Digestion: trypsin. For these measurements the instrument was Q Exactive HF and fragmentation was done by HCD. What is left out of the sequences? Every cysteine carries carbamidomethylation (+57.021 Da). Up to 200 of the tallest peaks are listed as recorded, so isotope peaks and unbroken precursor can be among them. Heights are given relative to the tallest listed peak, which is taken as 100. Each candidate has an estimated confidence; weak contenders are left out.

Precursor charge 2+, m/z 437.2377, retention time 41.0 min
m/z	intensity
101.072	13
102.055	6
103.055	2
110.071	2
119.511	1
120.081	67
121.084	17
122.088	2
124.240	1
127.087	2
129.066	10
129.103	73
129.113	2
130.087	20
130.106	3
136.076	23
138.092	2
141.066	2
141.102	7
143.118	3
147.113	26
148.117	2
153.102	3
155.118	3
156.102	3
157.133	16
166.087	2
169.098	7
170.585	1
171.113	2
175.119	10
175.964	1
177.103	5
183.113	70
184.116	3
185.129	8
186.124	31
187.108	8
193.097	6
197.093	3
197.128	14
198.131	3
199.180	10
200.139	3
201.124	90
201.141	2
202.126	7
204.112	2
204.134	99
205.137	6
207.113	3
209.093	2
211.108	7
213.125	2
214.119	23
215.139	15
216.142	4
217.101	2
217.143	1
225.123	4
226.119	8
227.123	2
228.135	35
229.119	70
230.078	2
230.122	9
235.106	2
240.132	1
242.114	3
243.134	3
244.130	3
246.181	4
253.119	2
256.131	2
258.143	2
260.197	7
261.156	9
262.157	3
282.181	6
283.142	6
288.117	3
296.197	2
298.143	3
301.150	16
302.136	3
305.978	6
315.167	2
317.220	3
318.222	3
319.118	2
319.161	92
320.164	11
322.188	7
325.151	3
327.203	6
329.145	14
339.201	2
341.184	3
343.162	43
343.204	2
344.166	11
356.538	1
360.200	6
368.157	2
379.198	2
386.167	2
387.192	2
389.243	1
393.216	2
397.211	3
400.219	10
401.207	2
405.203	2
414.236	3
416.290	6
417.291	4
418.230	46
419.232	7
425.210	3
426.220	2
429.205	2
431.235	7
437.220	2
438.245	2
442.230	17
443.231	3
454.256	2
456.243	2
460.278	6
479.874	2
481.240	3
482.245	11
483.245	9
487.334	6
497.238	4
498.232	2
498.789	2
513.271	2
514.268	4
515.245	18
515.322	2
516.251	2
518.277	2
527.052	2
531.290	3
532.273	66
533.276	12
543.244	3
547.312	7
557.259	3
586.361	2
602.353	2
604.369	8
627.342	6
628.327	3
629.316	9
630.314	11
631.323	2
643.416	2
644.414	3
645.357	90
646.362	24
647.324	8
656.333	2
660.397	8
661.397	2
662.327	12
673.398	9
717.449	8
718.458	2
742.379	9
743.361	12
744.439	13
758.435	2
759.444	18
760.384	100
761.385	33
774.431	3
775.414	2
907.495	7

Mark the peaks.
- 147.113: y1
- 204.134: y2
- 319.161: y3
- 418.230: y4
- 532.273: y5
- 645.357: y6
- 760.384: y7
- 229.119: b2
- 456.243: b4
- 129.103: y1-H2O
- 130.087: y1-NH3
- 186.124: y2-H2O
- 187.108: y2-NH3
- 301.150: y3-H2O
- 302.136: y3-NH3
- 400.219: y4-H2O
- 401.207: y4-NH3
- 515.245: y5-NH3
- 627.342: y6-H2O
- 628.327: y6-NH3
- 742.379: y7-H2O
- 743.361: y7-NH3
- 211.108: b2-H2O
- 201.124: a2
- 200.139: int LN-CO
- 214.119: int NV
- 228.135: int LN
- 327.203: int LNV
- 329.145: int NVD
- 386.167: int NVDG
- 442.230: int DLNV
- 130.106: y1-H2O+i
- 148.117: y1+i
- 202.126: a2+i
- 205.137: y2+i
- 230.122: b2+i
- 320.164: y3+i
- 419.232: y4+i
- 443.231: int DLNV+i
- 516.251: y5-NH3+i
- 533.276: y5+i
- 646.362: y6+i
- 761.385: y7+i

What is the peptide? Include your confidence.
LDLNVDGK
Confidence: 99%
Competing matches: n/a
Likely interfering peptide: IDNIVAVK, charge 2, m/z 436.27; its peaks: y2 246.181, y3 317.220, b3 343.162, y4 416.290, y6 643.416